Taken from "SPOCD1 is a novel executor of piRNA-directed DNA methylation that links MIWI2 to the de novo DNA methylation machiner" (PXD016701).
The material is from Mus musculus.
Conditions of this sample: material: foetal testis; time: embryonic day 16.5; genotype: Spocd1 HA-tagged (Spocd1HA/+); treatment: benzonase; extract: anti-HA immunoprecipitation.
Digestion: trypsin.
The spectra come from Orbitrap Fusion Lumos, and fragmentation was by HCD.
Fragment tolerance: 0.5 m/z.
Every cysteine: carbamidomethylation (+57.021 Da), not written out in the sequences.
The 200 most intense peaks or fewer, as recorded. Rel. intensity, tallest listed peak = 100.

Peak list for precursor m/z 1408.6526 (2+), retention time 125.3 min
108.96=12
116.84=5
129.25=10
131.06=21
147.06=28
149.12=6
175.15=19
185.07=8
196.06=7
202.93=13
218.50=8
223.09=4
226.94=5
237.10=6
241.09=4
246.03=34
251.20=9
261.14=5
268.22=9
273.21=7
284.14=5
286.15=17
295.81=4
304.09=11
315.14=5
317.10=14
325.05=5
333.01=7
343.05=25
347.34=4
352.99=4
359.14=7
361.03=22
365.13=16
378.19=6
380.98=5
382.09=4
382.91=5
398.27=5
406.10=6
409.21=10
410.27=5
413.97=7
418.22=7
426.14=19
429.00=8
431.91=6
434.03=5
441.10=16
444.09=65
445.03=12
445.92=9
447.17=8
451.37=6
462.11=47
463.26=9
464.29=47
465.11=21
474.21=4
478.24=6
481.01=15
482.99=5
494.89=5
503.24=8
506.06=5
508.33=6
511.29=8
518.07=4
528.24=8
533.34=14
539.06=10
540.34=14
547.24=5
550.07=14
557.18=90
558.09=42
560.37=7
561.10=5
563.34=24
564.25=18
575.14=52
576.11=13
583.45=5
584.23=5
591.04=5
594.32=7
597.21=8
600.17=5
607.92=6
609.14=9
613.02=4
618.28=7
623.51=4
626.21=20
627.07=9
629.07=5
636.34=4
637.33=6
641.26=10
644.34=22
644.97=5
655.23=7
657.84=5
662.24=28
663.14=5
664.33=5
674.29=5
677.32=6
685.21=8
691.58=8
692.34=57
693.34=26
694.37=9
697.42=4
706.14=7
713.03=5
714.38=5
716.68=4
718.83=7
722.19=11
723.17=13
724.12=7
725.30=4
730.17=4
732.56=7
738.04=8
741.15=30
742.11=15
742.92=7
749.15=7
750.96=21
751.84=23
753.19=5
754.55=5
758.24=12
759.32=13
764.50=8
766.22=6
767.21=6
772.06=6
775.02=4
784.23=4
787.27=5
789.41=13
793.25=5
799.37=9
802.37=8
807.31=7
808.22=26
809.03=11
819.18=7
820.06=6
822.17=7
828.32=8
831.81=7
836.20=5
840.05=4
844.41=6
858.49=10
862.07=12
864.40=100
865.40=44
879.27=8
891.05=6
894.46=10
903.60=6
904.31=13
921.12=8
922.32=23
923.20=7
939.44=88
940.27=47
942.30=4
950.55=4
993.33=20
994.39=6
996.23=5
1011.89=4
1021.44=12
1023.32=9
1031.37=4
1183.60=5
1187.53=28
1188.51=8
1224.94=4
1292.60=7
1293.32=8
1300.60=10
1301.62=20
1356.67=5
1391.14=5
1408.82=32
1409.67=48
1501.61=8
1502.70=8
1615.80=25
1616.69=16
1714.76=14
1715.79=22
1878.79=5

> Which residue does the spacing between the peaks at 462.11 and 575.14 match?
The peaks are 113.03 apart, matching leucine or isoleucine (L/I) with residue mass 113.08.

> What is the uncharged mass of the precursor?
2815.291 Da. Working: subtract the proton mass 1.00728 from the m/z, then multiply by 2.

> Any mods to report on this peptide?
Yes, this peptide has acetylation on the N-terminus.

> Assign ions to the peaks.
175.15 [y1], 246.03 [y2], 317.10 [y3], 464.29 [y4], 563.34 [y5], 692.34 [y6], 807.31 [y7], 864.40 [y8], 993.33 [y9], 1187.53 [y11], 1300.60 [y12], 750.96 [y14++], 1615.80 [y15], 1714.76 [y16], 304.09 [b3], 361.03 [b4], 462.11 [b5], 575.14 [b6], 662.24 [b7], 447.17 [y4-NH3], 674.29 [y6-H2O], 789.41 [y7-H2O], 286.15 [b3-H2O], 343.05 [b4-H2O], 444.09 [b5-H2O], 557.18 [b6-H2O], 644.34 [b7-H2O], 758.24 [b8-H2O], 759.32 [b8-NH3], 922.32 [b9-NH3], 547.24 [a6], 939.44 [b9 or y17++], 445.03 [b5-H2O 13C], 463.26 [b5 13C], 558.09 [b6-H2O 13C], 576.11 [b6 13C], 663.14 [b7 13C], 693.34 [y6 13C], 865.40 [y8 13C], 923.20 [b9-NH3 13C], 994.39 [y9 13C], 1188.51 [y11 13C], 1616.69 [y15 13C]

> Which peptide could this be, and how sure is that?
[Acetyl]-SSSGTLSNYYVDSLIGHEGDEVFAAR
Posterior probability: 0.99
Not ruled out: none

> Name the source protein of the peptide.
Homeobox protein Hox-D9 (Hoxd9, P28357), residues 2 to 27.